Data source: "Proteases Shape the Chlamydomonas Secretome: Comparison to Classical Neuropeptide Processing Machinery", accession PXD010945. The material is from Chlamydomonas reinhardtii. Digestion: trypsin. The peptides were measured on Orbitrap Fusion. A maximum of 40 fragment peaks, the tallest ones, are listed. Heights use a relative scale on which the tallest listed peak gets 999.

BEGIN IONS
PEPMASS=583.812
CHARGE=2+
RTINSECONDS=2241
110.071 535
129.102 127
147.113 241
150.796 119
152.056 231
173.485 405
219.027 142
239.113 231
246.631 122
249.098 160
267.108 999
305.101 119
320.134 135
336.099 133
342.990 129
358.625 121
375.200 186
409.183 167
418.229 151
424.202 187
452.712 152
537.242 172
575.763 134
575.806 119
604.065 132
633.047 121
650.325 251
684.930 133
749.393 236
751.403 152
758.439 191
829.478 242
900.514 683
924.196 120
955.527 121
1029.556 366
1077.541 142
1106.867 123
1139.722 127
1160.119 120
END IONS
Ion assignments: 147.11 [y1 +K] | 418.23 [y4 +EAA] | 758.44 [y8] | 829.48 [y9 +A] | 900.51 [y10 +A] | 1029.56 [y11 +E] | 267.11 [b2 +HE] | 409.18 [b4 +AA] | 537.24 [b6 +GA] | 650.33 [b7 +L] | 749.39 [b8 +V] | 375.20 [b8(2+)] | 129.10 [y1-H2O] | 249.10 [b2-H2O] | 320.13 [b3-H2O] | 239.11 [a2] | 110.07 [imm. H]
Ranking:
- HEAAGALVEAAK | firm
Modified residues: none
Molecular formula: C50H83N15O17
Bond coverage: 8 of 11
Protein's organism: Chlamydomonas reinhardtii
Neutral mass: 1165.609 Da